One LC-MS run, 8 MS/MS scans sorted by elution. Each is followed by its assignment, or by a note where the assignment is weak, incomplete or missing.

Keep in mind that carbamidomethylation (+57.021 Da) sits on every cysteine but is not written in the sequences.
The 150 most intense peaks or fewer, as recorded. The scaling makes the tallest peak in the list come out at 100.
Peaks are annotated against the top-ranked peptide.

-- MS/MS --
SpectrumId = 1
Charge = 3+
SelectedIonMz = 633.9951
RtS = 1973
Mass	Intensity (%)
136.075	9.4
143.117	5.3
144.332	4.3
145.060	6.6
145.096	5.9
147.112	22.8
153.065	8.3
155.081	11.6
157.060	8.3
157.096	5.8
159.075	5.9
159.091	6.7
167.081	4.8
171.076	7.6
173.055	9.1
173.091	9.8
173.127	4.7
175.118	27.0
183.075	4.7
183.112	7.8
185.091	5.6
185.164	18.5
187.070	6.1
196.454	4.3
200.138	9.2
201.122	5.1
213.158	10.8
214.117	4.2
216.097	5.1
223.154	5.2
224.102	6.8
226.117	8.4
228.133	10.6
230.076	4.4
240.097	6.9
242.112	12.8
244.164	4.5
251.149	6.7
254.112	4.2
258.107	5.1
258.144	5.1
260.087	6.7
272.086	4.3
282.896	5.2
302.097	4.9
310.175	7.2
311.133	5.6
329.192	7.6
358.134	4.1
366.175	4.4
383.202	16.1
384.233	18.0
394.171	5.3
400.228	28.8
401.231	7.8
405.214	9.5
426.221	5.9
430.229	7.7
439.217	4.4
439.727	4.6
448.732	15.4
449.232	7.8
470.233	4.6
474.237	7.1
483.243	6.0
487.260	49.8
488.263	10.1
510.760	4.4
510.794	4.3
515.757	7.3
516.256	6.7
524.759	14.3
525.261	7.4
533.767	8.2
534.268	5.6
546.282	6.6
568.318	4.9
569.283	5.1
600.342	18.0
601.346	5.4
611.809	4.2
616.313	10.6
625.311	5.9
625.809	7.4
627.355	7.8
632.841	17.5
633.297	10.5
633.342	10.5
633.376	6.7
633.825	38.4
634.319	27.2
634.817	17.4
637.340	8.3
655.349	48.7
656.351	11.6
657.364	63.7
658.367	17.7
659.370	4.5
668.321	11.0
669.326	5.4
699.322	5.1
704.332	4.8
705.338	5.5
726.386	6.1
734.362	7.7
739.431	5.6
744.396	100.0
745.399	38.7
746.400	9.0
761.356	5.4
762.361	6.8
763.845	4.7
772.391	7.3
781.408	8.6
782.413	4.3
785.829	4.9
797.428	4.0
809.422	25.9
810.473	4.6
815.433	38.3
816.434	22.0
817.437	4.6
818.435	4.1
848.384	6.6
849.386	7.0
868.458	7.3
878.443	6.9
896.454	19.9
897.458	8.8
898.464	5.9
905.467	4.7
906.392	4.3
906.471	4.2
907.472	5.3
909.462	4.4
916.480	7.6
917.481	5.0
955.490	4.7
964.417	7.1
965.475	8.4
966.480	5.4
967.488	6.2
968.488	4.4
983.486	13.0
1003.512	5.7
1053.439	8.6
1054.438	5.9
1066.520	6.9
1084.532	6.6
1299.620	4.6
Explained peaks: 744.396 = y7; 657.364 = y6; 487.260 = y4; 655.349 = b6; 745.399 = y7 isotope; 815.433 = y8; 400.228 = y3; 175.118 = y1; 809.422 = b8; 816.434 = y8 isotope; 896.454 = b9; 384.233 = b3; 600.342 = y5; 658.367 = y6 isotope; 383.202 = y3-17; 448.732 = b9^2; 983.486 = b10; 242.112 = internal-SPG; 656.351 = b6 isotope; 155.081 = internal-PG; 228.133 = b2; 488.263 = y4 isotope; 173.091 = internal-TA; 405.214 = b8^2; 200.138 = a2; 746.400 = y7 2nd isotope; 897.458 = b9 isotope; 965.475 = b10-18; 226.117 = internal-PQ; 637.340 = b6-18; 533.767 = b11-18^2; 401.231 = y3 isotope; 627.355 = a6; 183.112 = internal-LS-18; 449.232 = b9^2 isotope; 916.480 = y9; 868.458 = a9; 878.443 = b9-18; 1066.520 = b11-18; 224.102 = internal-SPG-18; 1084.532 = b11; 145.060 = internal-GS; 967.488 = b10-18 2nd isotope; 726.386 = y7-18; 483.243 = b10-18^2; 145.096 = internal-TA-28; 159.075 = internal-AS; 898.464 = b9 2nd isotope; 157.096 = internal-PS-28; 1003.512 = y10; 185.091 = internal-PS; 534.268 = b11-18^2 isotope; 601.346 = y5 isotope; 966.480 = b10-18 isotope; 258.144 = internal-SGL; 569.283 = b12-18^2; 216.097 = internal-ASG; 201.122 = internal-LS; 917.481 = y9 isotope; 568.318 = b5; 167.081 = internal-PS-18; 955.490 = a10; 173.127 = internal-LS-28; 817.437 = y8 2nd isotope; 439.727 = b9-18^2; 1299.620 = b14; 470.233 = y4-17; 659.370 = y6 2nd isotope; 968.488 = b10-18 3rd isotope; 818.435 = y8 3rd isotope; 797.428 = y8-18
Peptide candidates:
- NLRPSSPGSSTASGLSPQR isolated at M+1: secure, 99%

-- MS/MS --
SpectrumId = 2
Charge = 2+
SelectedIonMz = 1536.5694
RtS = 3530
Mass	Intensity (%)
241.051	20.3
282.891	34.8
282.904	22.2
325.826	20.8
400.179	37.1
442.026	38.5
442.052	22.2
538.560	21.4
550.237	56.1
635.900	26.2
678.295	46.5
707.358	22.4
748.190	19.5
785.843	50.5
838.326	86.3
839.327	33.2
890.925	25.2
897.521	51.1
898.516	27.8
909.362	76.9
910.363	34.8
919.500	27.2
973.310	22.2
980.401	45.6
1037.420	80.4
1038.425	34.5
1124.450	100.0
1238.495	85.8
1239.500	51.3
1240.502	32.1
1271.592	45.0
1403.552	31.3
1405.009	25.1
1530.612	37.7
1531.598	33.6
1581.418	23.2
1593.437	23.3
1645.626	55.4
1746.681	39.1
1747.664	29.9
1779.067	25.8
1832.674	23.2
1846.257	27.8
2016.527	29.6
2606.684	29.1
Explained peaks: 1124.450 = y10; 838.326 = y6; 1238.495 = y11; 1037.420 = y9; 909.362 = y7; 550.237 = y4; 1645.626 = y14; 1239.500 = y11 isotope; 678.295 = y5; 980.401 = y8; 1746.681 = y15; 1530.612 = y13; 400.179 = b4; 910.363 = y7 isotope; 1038.425 = y9 isotope; 839.327 = y6 isotope; 1240.502 = y11 2nd isotope
Peptide candidates:
- INDGICDCCDTTDEYNSGAACQNTCR isolated at M+2: probable, 85%
- IN(deam)DGICDCCDTTDEYNSGAACQNTCR isolated at M+1: outside chance, 5%

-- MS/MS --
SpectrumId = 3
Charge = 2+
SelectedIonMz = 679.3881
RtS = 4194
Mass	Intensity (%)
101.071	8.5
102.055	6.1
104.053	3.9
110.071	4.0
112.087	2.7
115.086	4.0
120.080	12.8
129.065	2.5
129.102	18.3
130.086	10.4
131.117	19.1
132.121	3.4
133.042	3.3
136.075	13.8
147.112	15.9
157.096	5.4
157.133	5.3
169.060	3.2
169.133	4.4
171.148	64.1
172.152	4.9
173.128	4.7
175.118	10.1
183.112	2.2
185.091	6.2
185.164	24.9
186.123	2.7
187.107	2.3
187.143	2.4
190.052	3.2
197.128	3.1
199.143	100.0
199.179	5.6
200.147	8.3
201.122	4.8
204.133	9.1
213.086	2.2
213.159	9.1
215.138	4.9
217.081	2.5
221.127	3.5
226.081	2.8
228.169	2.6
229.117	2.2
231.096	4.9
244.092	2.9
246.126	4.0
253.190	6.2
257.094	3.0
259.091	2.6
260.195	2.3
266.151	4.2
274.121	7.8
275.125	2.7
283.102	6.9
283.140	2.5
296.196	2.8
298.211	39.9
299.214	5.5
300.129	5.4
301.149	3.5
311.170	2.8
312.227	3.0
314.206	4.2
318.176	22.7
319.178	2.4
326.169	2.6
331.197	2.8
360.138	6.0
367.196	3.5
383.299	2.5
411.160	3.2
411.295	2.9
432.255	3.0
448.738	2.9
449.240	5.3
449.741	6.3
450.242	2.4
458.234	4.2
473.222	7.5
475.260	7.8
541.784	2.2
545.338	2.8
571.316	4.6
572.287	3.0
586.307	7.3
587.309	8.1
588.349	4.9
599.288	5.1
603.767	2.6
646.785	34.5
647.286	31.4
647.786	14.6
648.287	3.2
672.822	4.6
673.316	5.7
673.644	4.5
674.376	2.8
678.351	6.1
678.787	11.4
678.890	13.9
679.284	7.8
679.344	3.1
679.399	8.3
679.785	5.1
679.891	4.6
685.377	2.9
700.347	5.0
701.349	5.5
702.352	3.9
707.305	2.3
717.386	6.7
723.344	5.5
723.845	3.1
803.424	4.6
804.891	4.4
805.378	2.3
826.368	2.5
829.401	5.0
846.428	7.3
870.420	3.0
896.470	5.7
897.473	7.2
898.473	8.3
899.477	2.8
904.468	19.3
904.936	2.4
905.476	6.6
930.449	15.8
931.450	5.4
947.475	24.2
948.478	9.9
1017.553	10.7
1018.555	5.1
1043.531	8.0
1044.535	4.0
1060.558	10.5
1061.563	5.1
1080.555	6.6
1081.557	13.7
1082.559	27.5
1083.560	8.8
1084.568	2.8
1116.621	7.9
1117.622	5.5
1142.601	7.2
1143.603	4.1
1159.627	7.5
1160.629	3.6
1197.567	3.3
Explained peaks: 199.143 = b2; 171.148 = a2; 298.211 = b3; 185.164 = internal-VI-28; 947.475 = y8; 318.176 = y3; 129.102 = y1-18; 147.112 = y1; 930.449 = y8-17; 1060.558 = y9; 130.086 = y1-17; 948.478 = y8 isotope; 204.133 = y2; 213.159 = internal-VI; 200.147 = b2 isotope; 1043.531 = y9-17; 475.260 = y4; 1159.627 = y10; 473.222 = internal-ITEE; 846.428 = y7; 1142.601 = y10-17; 717.386 = y6; 102.055 = immonium E; 360.138 = internal-TEE; 299.214 = b3 isotope; 931.450 = y8-17 isotope; 1061.563 = y9 isotope; 829.401 = y7-17; 588.349 = y5; 231.096 = internal-TE; 215.138 = internal-IT; 172.152 = a2 isotope; 571.316 = y5-17; 314.206 = internal-VIT; 458.234 = y4-17; 1143.603 = y10-17 isotope; 1044.535 = y9-17 isotope; 1160.629 = y10 isotope; 301.149 = y3-17; 197.128 = internal-IT-18; 312.227 = internal-VVI; 411.295 = b4; 296.196 = internal-VIT-18; 186.123 = y2-18; 259.091 = internal-EE; 383.299 = a4; 319.178 = y3 isotope; 187.143 = internal-IT-28; 187.107 = y2-17; 213.086 = internal-TE-18
Peptide candidates:
- VVVITEELR(cit)NGK: probable, 85%
- VVVITEELRN(deam)GK: outside chance, 5%

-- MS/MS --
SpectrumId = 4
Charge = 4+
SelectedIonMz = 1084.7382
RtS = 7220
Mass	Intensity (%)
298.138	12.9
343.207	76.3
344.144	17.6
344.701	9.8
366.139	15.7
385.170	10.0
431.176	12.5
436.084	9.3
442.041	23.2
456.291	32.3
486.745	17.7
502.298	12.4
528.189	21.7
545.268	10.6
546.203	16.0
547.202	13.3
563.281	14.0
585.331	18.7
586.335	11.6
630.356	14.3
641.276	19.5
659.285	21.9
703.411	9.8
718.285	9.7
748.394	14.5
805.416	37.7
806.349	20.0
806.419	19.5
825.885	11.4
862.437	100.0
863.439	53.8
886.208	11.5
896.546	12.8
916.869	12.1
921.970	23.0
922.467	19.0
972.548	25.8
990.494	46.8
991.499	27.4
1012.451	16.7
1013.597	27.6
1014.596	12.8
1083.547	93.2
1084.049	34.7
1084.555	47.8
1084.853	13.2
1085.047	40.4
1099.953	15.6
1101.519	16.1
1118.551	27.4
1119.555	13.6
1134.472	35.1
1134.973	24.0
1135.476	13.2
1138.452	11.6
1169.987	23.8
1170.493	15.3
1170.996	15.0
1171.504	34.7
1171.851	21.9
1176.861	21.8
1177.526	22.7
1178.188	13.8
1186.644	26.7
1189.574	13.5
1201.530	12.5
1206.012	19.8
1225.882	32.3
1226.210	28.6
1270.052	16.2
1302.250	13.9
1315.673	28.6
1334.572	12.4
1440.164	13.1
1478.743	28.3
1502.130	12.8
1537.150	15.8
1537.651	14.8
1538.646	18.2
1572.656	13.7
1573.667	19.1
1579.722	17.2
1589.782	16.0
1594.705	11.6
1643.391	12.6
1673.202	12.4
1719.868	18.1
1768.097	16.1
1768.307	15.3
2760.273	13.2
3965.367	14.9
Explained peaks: 862.437 = y8; 343.207 = y3; 863.439 = y8 isotope; 990.494 = y9; 805.416 = y7; 456.291 = y4; 991.499 = y9 isotope; 1118.551 = y10; 659.285 = b6; 528.189 = b5-18; 806.349 = b7; 806.419 = y7 isotope; 641.276 = b6-18; 585.331 = y5; 486.745 = y9-18^2; 344.144 = internal-LDD; 1101.519 = y10-17; 546.203 = b5; 1537.150 = b28^2; 1537.651 = b28^2 isotope; 748.394 = y6; 1572.656 = b29^2; 1119.555 = y10 isotope; 547.202 = b5 isotope; 298.138 = b3-18; 431.176 = b4; 586.335 = y5 isotope
Peptide candidates:
- DSLDDLFPNDEEEHGQGMQHQHNSAAVAAAQQGGYEIPAR isolated at M+3: probable, 85%

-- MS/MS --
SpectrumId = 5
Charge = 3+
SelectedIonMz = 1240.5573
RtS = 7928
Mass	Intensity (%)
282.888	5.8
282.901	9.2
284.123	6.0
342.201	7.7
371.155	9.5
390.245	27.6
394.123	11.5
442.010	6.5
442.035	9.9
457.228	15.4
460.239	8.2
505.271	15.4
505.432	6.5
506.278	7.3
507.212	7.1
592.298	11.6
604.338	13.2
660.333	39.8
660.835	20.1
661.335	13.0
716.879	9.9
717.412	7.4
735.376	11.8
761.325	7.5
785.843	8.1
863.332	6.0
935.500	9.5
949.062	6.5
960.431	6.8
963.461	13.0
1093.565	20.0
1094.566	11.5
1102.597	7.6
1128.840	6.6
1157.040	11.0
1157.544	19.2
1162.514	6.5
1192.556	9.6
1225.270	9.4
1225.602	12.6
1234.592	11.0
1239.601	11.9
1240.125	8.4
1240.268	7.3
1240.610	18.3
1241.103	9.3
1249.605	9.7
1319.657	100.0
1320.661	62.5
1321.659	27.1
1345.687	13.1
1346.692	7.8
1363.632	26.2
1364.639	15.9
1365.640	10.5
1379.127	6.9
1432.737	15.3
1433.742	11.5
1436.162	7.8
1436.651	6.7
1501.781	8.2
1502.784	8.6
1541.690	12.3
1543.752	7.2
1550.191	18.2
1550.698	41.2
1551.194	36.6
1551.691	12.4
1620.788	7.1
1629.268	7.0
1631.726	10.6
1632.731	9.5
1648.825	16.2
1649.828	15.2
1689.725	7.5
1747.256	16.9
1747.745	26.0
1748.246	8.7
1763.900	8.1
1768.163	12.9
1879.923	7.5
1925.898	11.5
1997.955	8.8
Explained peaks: 1319.657 = y12; 1320.661 = y12 isotope; 1550.698 = y31^2 isotope; 660.333 = y12^2; 1551.194 = y31^2 2nd isotope; 390.245 = y3; 1321.659 = y12 2nd isotope; 660.835 = y12^2 isotope; 1093.565 = y10; 1157.544 = y23^2 isotope; 1550.191 = y31^2; 1648.825 = y15; 457.228 = b4; 505.271 = y4; 1432.737 = y13; 1649.828 = y15 isotope; 604.338 = y5; 661.335 = y12^2 2nd isotope; 963.461 = y18^2; 1551.691 = y31^2 3rd isotope; 1541.690 = y31-17^2; 735.376 = y6; 1925.898 = y18; 394.123 = internal-DDY; 1433.742 = y13 isotope; 1094.566 = y10 isotope; 1157.040 = y23^2; 1631.726 = y32^2; 716.879 = y13^2; 1192.556 = y24^2; 935.500 = y8; 342.201 = b3; 506.278 = y4 isotope; 284.123 = internal-PEG
Peptide candidates:
- LIDDYGGDDEELAGGMAAGGYSELPEGTSIMVDSKR isolated at M+1: probable, 90%

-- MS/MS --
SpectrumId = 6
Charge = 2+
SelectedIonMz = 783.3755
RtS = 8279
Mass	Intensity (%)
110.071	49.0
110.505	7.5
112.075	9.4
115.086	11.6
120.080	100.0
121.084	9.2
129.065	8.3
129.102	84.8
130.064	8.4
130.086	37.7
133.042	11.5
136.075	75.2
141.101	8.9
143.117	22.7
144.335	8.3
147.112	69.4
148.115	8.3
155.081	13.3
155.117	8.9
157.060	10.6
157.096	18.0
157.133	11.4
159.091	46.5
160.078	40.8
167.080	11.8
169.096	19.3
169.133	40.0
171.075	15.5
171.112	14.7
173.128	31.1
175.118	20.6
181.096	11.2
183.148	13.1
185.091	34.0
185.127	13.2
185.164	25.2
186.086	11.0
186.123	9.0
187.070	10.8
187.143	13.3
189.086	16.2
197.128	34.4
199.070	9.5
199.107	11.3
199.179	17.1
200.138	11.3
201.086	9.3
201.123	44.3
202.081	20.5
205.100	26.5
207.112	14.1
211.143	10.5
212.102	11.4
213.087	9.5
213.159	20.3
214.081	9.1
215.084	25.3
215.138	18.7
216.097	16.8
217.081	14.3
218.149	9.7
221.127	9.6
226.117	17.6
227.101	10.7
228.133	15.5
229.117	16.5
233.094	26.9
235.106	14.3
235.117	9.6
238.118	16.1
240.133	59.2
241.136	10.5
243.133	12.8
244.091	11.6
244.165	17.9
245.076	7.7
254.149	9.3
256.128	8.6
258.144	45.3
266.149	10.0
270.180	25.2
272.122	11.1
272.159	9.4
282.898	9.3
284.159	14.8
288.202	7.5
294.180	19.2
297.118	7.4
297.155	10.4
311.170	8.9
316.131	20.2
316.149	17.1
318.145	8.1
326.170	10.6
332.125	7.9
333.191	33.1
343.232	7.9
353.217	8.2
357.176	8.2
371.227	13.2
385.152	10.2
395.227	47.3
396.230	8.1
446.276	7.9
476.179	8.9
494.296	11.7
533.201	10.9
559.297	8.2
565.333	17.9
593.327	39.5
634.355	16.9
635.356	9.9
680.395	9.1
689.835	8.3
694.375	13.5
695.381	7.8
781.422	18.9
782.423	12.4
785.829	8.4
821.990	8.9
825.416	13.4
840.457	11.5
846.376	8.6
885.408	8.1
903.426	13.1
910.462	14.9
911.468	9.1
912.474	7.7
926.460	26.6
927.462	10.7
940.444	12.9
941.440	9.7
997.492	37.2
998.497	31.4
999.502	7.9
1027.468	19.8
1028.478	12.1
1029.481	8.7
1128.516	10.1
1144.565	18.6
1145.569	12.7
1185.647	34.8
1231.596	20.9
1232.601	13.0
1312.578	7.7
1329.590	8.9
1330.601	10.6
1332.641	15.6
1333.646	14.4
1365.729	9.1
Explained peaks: 120.080 = immonium F; 129.102 = y1-18; 147.112 = y1; 159.091 = immonium W; 130.086 = y1-17; 997.492 = y8; 333.191 = y2; 998.497 = y8 isotope; 233.094 = b2; 205.100 = a2; 215.084 = b2-18; 1231.596 = y10; 316.131 = b3-18; 781.422 = y6; 1144.565 = y9; 634.355 = y5; 1332.641 = y11; 910.462 = y7; 1333.646 = y11 isotope; 1232.601 = y10 isotope; 1145.569 = y9 isotope; 782.423 = y6 isotope; 635.356 = y5 isotope; 121.084 = immonium F isotope; 911.468 = y7 isotope; 148.115 = y1 isotope; 999.502 = y8 2nd isotope; 446.276 = y3; 912.474 = y7 2nd isotope
Peptide candidates:
- MTTSFSEFSTLWK isolated at M+1: secure, 99%

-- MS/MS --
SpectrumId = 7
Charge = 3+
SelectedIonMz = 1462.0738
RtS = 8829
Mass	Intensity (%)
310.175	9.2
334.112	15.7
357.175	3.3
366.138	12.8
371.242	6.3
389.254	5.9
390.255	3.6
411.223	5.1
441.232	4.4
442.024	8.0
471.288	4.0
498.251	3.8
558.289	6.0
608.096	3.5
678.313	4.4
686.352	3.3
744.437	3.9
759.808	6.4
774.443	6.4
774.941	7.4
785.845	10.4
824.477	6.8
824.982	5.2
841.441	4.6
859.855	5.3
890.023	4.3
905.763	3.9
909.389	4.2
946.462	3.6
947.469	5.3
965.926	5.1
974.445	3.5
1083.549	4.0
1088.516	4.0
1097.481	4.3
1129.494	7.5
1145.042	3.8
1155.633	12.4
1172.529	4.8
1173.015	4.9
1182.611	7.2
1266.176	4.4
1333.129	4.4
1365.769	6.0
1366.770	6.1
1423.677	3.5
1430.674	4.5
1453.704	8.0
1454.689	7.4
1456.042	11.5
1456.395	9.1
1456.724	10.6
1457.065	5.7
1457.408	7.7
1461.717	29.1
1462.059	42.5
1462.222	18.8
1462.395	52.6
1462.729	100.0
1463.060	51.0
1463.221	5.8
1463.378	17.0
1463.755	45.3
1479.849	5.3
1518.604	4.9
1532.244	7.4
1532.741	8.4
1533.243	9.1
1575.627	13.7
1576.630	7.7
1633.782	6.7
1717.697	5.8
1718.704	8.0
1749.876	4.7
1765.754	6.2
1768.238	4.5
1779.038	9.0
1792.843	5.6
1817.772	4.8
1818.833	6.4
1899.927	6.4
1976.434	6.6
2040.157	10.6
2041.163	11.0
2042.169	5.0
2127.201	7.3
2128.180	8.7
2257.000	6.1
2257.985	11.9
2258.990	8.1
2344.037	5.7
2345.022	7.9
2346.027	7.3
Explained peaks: 1575.627 = y12; 1155.633 = b10; 2257.985 = y19 isotope; 1456.042 = precursor-17^3; 2041.163 = b18 isotope; 2040.157 = b18; 310.175 = y2; 2258.990 = y19 2nd isotope; 1718.704 = y14 isotope; 2345.022 = y20 isotope; 1576.630 = y12 isotope; 774.941 = b14-17^2; 2346.027 = y20 2nd isotope; 2127.201 = b19; 824.477 = b15-17^2; 774.443 = b14-18^2; 759.808 = y11^2; 2257.000 = y19; 1366.770 = b12 isotope; 558.289 = y4; 1365.769 = b12; 1717.697 = y14; 2344.037 = y20; 947.469 = y7 isotope; 824.982 = b15-17^2 isotope; 411.223 = y3; 2042.169 = b18 2nd isotope; 1518.604 = y11; 1172.529 = y20^2; 441.232 = internal-PTEI; 946.462 = y7; 686.352 = y5
Peptide candidates:
- EVTQLTVDRLPLLSVLYVSPTEIVAAGHDCCPYQFTYK isolated at M+1: probable, 85%

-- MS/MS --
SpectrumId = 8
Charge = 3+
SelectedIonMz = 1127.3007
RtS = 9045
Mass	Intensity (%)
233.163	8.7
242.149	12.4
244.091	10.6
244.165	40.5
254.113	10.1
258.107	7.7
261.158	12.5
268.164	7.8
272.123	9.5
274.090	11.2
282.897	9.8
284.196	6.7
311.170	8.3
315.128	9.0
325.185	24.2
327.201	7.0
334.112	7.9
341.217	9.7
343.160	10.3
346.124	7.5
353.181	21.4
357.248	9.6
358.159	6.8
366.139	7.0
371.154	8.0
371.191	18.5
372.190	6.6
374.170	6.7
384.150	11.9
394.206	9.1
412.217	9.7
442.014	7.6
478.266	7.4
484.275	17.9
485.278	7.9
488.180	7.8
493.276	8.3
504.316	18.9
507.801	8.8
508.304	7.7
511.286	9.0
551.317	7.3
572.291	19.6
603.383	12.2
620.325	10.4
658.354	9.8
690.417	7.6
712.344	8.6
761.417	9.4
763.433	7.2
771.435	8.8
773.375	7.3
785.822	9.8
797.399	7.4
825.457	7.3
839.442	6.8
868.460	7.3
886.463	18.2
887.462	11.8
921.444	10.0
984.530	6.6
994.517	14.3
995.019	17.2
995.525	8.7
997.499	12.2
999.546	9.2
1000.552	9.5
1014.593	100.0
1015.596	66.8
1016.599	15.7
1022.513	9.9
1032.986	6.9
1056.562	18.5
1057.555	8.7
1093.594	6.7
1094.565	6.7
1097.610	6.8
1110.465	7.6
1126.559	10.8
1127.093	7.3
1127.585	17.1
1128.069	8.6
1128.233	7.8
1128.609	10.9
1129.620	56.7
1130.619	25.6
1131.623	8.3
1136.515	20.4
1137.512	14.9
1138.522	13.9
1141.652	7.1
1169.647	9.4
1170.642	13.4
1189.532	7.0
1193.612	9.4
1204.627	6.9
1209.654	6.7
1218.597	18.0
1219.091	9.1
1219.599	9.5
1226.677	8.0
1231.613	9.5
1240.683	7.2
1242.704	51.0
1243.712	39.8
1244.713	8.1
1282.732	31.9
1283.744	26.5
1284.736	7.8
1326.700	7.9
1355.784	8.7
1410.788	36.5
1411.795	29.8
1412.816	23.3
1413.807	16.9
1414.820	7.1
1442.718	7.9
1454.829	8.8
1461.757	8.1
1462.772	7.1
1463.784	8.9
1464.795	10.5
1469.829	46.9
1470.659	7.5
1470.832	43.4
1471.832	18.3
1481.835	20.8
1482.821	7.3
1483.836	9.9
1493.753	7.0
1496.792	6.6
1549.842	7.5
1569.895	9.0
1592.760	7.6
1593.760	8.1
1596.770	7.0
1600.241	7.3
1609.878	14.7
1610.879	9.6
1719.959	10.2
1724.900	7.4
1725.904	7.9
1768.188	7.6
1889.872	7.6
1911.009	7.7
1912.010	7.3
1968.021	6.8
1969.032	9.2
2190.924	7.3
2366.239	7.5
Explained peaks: 1014.593 = y9; 1015.596 = y9 isotope; 1129.620 = y10; 1242.704 = y11; 1469.829 = y14; 1470.832 = y14 isotope; 244.165 = y2; 1243.712 = y11 isotope; 1130.619 = y10 isotope; 325.185 = internal-PNL; 1412.816 = y13; 504.316 = y4; 1056.562 = y20^2; 1471.832 = y14 2nd isotope; 1016.599 = y9 2nd isotope; 603.383 = y5; 658.354 = internal-PNLSVF; 341.217 = internal-GGIL; 412.217 = internal-PNLS; 357.248 = y3; 1169.647 = y22^2; 511.286 = internal-PNLSV; 507.801 = y9^2; 1355.784 = y12; 1131.623 = y10 2nd isotope; 1244.713 = y11 2nd isotope; 508.304 = y9^2 isotope; 690.417 = y6; 327.201 = internal-VGGI; 284.196 = b3; 984.530 = b19^2
Peptide candidates:
- GLIDKTSGLR(cit)LLQAQESVGGILDPNLSVFLPK: favoured, 80%

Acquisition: Species: Sparus aurata. The sample: material: skin mucus; treatment: hypoxia. Proteolysis was carried out with trypsin. Acquisition instrument: Q Exactive.